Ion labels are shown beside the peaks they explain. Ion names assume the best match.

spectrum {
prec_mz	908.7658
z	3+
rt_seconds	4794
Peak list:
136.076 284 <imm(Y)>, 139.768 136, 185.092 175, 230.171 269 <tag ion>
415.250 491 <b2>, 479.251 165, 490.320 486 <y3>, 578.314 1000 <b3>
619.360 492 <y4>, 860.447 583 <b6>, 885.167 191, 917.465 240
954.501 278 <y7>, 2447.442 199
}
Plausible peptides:
1) [TMT6plex]-NAYPGQISSNMFC[Carbamidomethyl]AGFMEGGK[TMT6plex] 0.90
Modified residues: a TMT 6/10/11-plex tag on the N-terminus, carbamidomethylation on C13 and a TMT 6/10/11-plex tag on K21
Molecular formula: C113[13C]8H184N28[15N]2O35S3
Calculated mass: 2723.2912 Da
Mass error: -5.7 ppm
Matched intensity: 78%
Cleavages seen: 6 of 20
From protein: trypsin (prss1, Q561Z7)
Protein positions: 174-194
Taxon: Danio rerio

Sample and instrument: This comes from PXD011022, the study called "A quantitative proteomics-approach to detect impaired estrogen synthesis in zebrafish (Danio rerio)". Sample species: Danio rerio. Conditions of this sample: material: testis; time: 21 days exposure. Proteins were cut into peptides with trypsin. Analysis was carried out on Q Exactive.